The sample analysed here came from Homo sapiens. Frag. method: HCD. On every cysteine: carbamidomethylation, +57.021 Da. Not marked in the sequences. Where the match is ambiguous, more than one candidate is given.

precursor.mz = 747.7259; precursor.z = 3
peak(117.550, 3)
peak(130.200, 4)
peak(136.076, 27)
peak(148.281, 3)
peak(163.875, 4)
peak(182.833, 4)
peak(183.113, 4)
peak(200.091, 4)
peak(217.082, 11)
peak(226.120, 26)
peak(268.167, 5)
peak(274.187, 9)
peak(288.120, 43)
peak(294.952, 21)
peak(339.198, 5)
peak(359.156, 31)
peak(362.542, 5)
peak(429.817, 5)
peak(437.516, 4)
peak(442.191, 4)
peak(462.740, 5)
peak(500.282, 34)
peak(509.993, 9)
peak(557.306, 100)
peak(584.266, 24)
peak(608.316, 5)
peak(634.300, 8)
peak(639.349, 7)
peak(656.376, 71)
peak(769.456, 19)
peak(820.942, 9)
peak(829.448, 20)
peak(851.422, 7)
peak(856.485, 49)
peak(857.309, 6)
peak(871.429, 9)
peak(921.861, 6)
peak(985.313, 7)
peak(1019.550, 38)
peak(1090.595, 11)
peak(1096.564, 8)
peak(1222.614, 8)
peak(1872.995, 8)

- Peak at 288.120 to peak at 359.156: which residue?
  With a residue mass of 71.037, alanine (A) matches the gap of 71.036.

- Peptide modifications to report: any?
  No modifications to list.

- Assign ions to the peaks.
  136.08: immonium Y
217.08: b(2)+
226.12: internal-PQ
268.17: internal-PGL
274.19: y(2)+
288.12: b(3)+
359.16: b(4)+
500.28: y(4)+
557.31: y(5)+
584.27: b(6)+
639.35: y(6)-NH3+
656.38: y(6)+
769.46: y(7)+
820.94: y(16)-NH3++
829.45: y(16)++
851.42: b(9)+
856.49: y(8)+
1019.55: y(9)+
1090.60: y(10)+
1222.61: b(13)+

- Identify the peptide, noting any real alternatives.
  TDAAPQPGLATQAYSLVGPEVR - very strong, 99%

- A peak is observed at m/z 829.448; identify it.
  You are looking at y(16)++ at m/z 829.448, which corresponds to the last 16 residues (PGLATQAYSLVGPEVR), charge 2+.